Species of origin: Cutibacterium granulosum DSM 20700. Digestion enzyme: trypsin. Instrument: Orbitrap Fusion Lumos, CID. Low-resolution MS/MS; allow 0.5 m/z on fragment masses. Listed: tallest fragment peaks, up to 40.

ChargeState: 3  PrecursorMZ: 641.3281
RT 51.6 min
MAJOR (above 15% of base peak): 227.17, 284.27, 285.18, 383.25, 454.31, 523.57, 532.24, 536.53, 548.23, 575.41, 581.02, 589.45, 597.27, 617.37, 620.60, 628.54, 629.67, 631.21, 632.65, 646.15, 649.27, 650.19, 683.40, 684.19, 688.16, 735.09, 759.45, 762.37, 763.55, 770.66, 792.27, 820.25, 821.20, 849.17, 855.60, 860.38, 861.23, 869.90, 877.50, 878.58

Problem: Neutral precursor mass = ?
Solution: Using (m/z − 1.00728) × 3, the mass is 1920.962 Da.

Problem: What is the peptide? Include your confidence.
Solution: ALVVAYNKWDLTDEER
Confidence in the match: 0.99
Alternative assignments: none

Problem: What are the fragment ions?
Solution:
b3	284.27
b4	383.25
b5	454.31
y8^2	532.24
y4	548.23
b10^2	581.02
b6	617.37
b11-H2O^2	628.54
y5	649.27
y5+i	650.19
b12^2	688.16
y11^2	735.09
y6	762.37
y6+i	763.55
y12^2	770.66
y13^2	820.25
y7-NH3 or y14-H2O^2	860.38
y14^2	869.90
y7	877.50

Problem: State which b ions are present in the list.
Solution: b3, b4, b5, b6, b10 and b12.

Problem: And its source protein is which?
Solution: GTPase Der (engA, A0A9X5R4A1), residues 303 to 318 (shared; other genes: 1).

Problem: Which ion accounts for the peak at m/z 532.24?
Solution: m/z 532.24 = y8^2; the last 8 residues (WDLTDEER), charge 2+.